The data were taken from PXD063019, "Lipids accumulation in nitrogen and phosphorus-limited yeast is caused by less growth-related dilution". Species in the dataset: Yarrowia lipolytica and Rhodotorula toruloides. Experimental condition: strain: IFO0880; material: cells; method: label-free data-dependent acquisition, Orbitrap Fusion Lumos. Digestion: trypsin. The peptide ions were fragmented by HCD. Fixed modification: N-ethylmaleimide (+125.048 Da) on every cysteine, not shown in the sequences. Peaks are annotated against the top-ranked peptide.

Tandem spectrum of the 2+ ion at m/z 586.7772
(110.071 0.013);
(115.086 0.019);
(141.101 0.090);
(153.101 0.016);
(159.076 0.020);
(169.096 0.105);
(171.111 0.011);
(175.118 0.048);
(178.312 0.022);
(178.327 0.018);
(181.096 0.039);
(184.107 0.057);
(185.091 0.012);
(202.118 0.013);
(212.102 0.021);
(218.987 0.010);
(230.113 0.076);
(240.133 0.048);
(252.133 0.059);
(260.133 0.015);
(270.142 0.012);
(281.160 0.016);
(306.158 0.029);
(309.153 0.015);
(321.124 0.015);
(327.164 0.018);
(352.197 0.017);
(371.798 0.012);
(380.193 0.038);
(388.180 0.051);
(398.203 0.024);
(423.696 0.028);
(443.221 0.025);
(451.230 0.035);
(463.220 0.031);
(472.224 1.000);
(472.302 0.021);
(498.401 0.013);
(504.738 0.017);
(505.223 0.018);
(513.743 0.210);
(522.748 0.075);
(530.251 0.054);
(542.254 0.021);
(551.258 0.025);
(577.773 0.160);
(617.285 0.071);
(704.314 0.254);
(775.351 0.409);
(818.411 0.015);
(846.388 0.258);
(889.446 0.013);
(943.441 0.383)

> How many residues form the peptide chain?
The peptide has 12 residues.

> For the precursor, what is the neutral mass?
That works out to 1171.540 Da: (m/z − 1.00728) × 2.

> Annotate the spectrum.
y1 = 175.118; y2 = 306.158; y3 = 443.221; y4 = 530.251; y5 = 617.285; y6 = 704.314; y7 = 775.351; y7^2 = 388.180; y8 = 846.388; y8^2 = 423.696; y9 = 943.441; y9^2 = 472.224; y10^2 = 522.748; y11^2 = 551.258; b3 = 230.113; b4 = 327.164; b5 = 398.203; y9-H2O^2 = 463.220; y10-H2O^2 = 513.743; y11-H2O^2 = 542.254; b3-H2O = 212.102; b4-H2O = 309.153; b5-H2O = 380.193; b6-H2O = 451.230; a3 = 202.118; precursor-H2O^2 = 577.773; int. PA-CO = 141.101; int. GT = 159.076; int. PA = 169.096; int. PAA = 240.133; imm(H) = 110.071

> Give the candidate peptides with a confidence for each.
AGTPAASSSHMR [almost certain, 99%]

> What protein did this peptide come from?
CBF/Mak21 family-domain containing protein (AAT19DRAFT_12600, A0A2T0AGQ8, Rhodotorula toruloides), residues 502 to 513; it is shared, with other genes numbering 1.

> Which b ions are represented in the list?
b3, b4 and b5.